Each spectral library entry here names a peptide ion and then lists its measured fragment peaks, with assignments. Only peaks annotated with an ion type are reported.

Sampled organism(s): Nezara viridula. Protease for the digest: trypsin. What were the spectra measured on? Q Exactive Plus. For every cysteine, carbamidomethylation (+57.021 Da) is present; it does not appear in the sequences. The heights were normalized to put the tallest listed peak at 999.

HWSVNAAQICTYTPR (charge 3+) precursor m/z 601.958
133.04	94	C(cam) immonium
136.08	209	Y immonium
143.08	38	internal-AA
159.09	39	W immonium
175.12	80	y1+
200.10	110	internal-AQ
255.14	55	y2-NH3+
265.12	38	internal-TY
272.17	219	y2+
274.12	37	internal-WS
296.15	46	a2+
312.65	86	b5++
324.14	143	b2+
348.17	282	b6++
373.22	159	y3+
375.17	41	b7-NH3++
383.68	229	b7++
399.19	86	y6++
447.71	42	b8++
504.25	45	b9++
510.24	70	b4+
510.75	77	y8-H2O++
536.28	222	y4+
584.28	52	b10++
624.29	343	b5+
637.33	489	y5+
667.33	67	a6+
677.31	59	b6-H2O+
688.34	92	y12-H2O++
695.32	668	b6+
738.36	47	a7+
748.35	38	b7-H2O+
749.34	54	b7-NH3+
766.36	321	b7+
779.35	46	y6-H2O+
780.34	20	y6-NH3+
797.36	999	y6+
866.42	57	a8+
876.41	38	b8-H2O+
877.40	50	b8-NH3+
894.42	483	b8+
910.44	568	y7+
990.48	20	b9-NH3+
1007.51	57	b9+
1021.48	101	y8-NH3+
1038.50	268	y8+
Match confidence: 99%

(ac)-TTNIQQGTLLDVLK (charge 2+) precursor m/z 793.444
129.10	154	y1-H2O+
130.09	108	y1-NH3+
144.07	151	b1+
147.11	254	y1+
188.10	37	internal-TN-CO
198.09	67	internal-TN-H2O
200.14	123	internal-NI-CO
216.10	491	internal-TN
227.10	250	b2-H2O+
228.13	60	internal-NI
242.15	35	internal-IQ
245.11	45	b2+
257.12	52	internal-QQ
260.20	275	y2+
329.18	65	internal-TNI
341.14	406	b3-H2O+
359.15	999	b3+
359.26	235	y3+
444.24	177	a4+
454.22	43	b4-H2O+
472.24	478	b4+
474.29	362	y4+
548.82	114	y10-H2O++
549.31	41	y10-NH3++
583.27	38	b5-NH3+
587.37	242	y5+
700.46	144	y6+
801.51	56	y7+
858.53	802	y8+
868.41	44	b8-H2O+
969.56	341	y9-NH3+
981.49	39	b9-H2O+
986.58	467	y9+
1096.63	140	y10-H2O+
1097.62	739	y10-NH3+
1114.64	644	y10+
1227.73	169	y11+
Match confidence: 99%

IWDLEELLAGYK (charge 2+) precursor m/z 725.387
130.09	31	y1-NH3+
147.11	161	y1+
159.09	198	W immonium
201.12	183	internal-DL-CO
229.12	51	internal-DL
272.18	613	a2+
300.17	454	b2+
302.11	214	internal-WD
310.18	51	y2+
358.16	53	internal-DLE
367.20	229	y3+
372.17	43	internal-LEE
415.20	477	b3+
438.23	257	y4+
487.20	54	internal-DLEE
544.24	44	internal-WDLE
551.32	180	y5+
664.40	152	y6+
793.45	244	y7+
922.48	406	y8+
1035.58	289	y9+
1133.57	34	y10-NH3+
1134.57	39	y10-NH3+ M+1
1150.60	999	y10+
1336.67	196	y11+
Match confidence: 99%

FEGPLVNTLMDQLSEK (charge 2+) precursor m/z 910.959
127.09	63	internal-GP-CO
129.10	30	y1-H2O+
130.09	29	y1-NH3+
147.11	52	y1+
155.08	102	internal-GP
183.15	76	internal-PL-CO
211.14	88	internal-PL
244.09	14	internal-DQ
249.12	167	a2+
258.14	19	y2-H2O+
266.11	20	internal-EGP-H2O
268.17	187	internal-GPL
276.16	60	y2+
277.12	114	b2+
284.12	15	internal-EGP
310.21	22	internal-PLV
334.14	85	b3+
345.18	30	y3-H2O+
363.19	157	y3+
367.23	86	internal-GPLV
397.21	18	internal-EGPL
476.27	75	y4+
516.28	78	a5+
526.27	27	b5-H2O+
544.27	71	b5+
587.30	24	y5-NH3+
604.33	124	y5+
615.35	87	a6+
643.33	113	b6+
719.35	170	y6+
735.39	21	y13-H2O++
735.88	17	y13-NH3++
744.39	142	y13++
763.90	33	y14-H2O++
764.39	20	y14-NH3++
772.91	139	y14++
850.40	237	y7+
901.95	18	p-H2O++
902.45	33	p-NH3++
963.48	196	y8+
1064.53	262	y9+
1160.55	53	y10-H2O+
1161.56	121	y10-NH3+
1178.57	999	y10+
1260.61	51	y11-NH3+
1277.64	385	y11+
1390.73	67	y12+
1487.77	56	y13+
1544.80	114	y14+
Match confidence: 99%

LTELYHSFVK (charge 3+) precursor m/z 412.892
86.10	999	L/I immonium
102.06	18	E immonium
110.07	164	H immonium
120.08	662	F immonium
129.10	141	y1-H2O+
130.09	167	y1-NH3+
136.08	96	Y immonium
147.11	220	y1+
187.14	145	a2+
197.13	69	y3++
203.10	211	internal-TE-CO
213.09	30	internal-TE-H2O
215.14	143	b2+
225.10	13	internal-HS
225.12	12	internal-EL-H2O
231.10	252	internal-TE
243.13	17	internal-EL
246.18	73	y2+
273.13	12	internal-YH-CO
301.13	30	internal-YH
309.17	44	y5++
326.17	13	b3-H2O+
344.18	56	b3+
372.16	16	internal-HSF
388.16	12	internal-YHS
390.71	58	y6++
393.25	32	y3+
447.25	85	y7++
471.23	36	internal-HSFV
480.28	116	y4+
501.24	22	internal-LYHS
502.76	121	y8-H2O++
511.77	37	y8++
553.29	13	y9-H2O++
562.29	104	y9++
599.33	16	y5-H2O+
617.34	138	y5+
780.40	165	y6+
893.49	141	y7+
1022.53	11	y8+
Match confidence: 99%